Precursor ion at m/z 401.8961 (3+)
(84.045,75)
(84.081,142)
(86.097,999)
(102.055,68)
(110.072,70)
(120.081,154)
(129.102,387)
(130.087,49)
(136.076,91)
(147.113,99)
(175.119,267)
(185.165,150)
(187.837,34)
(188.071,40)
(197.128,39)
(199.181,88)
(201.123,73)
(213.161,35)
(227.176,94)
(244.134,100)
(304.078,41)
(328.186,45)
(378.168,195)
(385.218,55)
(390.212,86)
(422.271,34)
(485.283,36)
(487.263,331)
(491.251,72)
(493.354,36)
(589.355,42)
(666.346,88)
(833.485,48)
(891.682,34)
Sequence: YDVLILPSQR (80%) / YDVLIIPSQR (15%)
The sequence fits with Ile and with Leu.
Fragment assignments (first sequence): imm(L/I) (86.097); y4 (487.263); y1 (175.119); b3 (378.168); internal VL-CO (185.165); y4++ (244.134); internal LI (227.176); imm(Y) (136.076); internal LI-CO (199.181); y3 (390.212); imm(Q-NH3) (84.045); b4 (491.251); internal DVL (328.186); internal VL (213.161)

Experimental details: The specimen is from Maribacter sp. MAR_2009_72. The sample: strain: MAR_2009_72 (DSM 29384); material: cells; medium: HaHa_100V with 0.3 g/L casamino acids; treatment: galactose; dose: 2 g/L; time: harvest at OD600 0.25. The sample was digested using trypsin. The measurements used Q Exactive HF as the mass spectrometer and HCD for fragmentation.